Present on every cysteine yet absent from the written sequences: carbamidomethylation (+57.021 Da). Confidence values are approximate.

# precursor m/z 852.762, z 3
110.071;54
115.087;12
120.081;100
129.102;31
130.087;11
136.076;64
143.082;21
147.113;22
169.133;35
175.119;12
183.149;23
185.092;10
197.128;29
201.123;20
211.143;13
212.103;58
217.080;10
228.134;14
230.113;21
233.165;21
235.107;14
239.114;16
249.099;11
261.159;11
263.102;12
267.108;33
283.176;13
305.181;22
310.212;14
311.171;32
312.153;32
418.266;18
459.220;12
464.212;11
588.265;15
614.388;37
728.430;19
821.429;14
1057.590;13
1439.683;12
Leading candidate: AASVPVDFECYFLSEINPVLSAK, 90%
PTMs: only the fixed ones
Theoretical neutral mass: 2555.2618 Da
Bonds covered: 8 of 22
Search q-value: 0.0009
Observed mass: 2555.264 Da
Labelled peaks:
- 147.113: y1
- 305.181: y3
- 418.266: y4
- 614.388: y6
- 728.430: y7
- 1057.590: y10
- 143.082: b2
- 230.113: b3
- 129.102: y1-H2O
- 130.087: y1-NH3
- 201.123: y2-NH3
- 212.103: b3-H2O
- 311.171: b4-H2O
- 115.087: a2
- 169.133: int. VP-CO
- 197.128: int. VP
- 217.080: int. SE
- 228.134: int. IN
- 233.165: int. FL-CO
- 235.107: int. DF-CO
- 261.159: int. FL
- 263.102: int. DF
- 310.212: int. PVL
- 312.153: int. PVD
- 588.265: int. PVDFE
- 120.081: immonium F
- 136.076: immonium Y

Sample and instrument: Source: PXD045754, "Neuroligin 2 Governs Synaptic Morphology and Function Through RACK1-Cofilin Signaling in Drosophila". The sample originates from Drosophila melanogaster. Sample details: extract: affinity pull-down. For digestion, trypsin was used. Instrument used: Q Exactive. Fragmentation used: HCD.